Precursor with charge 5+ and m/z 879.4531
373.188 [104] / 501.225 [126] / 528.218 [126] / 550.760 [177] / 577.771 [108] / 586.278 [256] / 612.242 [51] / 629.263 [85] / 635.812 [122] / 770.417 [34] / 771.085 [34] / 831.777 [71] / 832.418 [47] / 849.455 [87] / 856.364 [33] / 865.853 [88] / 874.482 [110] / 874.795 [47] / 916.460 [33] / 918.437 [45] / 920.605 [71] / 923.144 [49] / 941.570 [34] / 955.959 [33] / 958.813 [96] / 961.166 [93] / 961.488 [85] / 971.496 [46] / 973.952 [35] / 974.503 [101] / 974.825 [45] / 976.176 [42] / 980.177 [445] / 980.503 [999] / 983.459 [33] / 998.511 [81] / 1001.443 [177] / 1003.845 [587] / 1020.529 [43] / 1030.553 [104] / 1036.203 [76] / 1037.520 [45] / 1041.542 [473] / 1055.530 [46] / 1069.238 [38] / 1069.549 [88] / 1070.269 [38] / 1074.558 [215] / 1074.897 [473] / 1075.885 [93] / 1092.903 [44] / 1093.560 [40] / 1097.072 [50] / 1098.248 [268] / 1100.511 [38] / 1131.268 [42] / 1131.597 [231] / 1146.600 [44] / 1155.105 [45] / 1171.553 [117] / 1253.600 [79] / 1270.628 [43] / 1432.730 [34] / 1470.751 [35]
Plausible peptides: {"NNNGQTPFQVAVIAGNFELGELIRNHREQDVVPFQESPK via the M+1 peak": "fair, 75%", "NNNGQTPFQVAVIAGNFELGELIRN(+0.98)HREQDVVPFQESPK": "speculative, 10%", "none of these": "speculative, 15%"}
The 1 Da shift has two readings: isotope or deamidation.
Source protein: SH3 and multiple ankyrin repeat domains protein 1 (SHANK1, Q9Y566); Location: 377-415; Species: Homo sapiens; Measured neutral mass: 4392.229 Da (M+1 peak)
Peak annotations (first sequence):
m/z 373.19: internal PFQ
m/z 528.22: b5
m/z 612.24: b6-NH3
m/z 629.26: b6
m/z 832.42: y7
m/z 856.36: b8-NH3
m/z 923.14: y23+++
m/z 961.17: y24+++
m/z 974.50: y16-H2O++
m/z 980.18: y25+++
m/z 980.50: y25+++ isotope
m/z 1001.44: b9
m/z 1003.85: y26+++
m/z 1030.55: y9
m/z 1041.54: y27+++
m/z 1074.56: y28+++
m/z 1074.90: y28+++ isotope
m/z 1098.25: y29+++
m/z 1100.51: b10
m/z 1131.27: y30+++
m/z 1131.60: y30+++ isotope
m/z 1171.55: b11
m/z 1253.60: b12-NH3
m/z 1270.63: b12
m/z 1432.73: y24-NH3++

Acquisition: Sample species: Homo sapiens. Experimental condition: strain: U2OS; treatment: untreated; time: 0 h; extract: His10-SUMO-2 conjugate purification (denaturing). The enzyme used for digestion was trypsin. Fragmentation | HCD.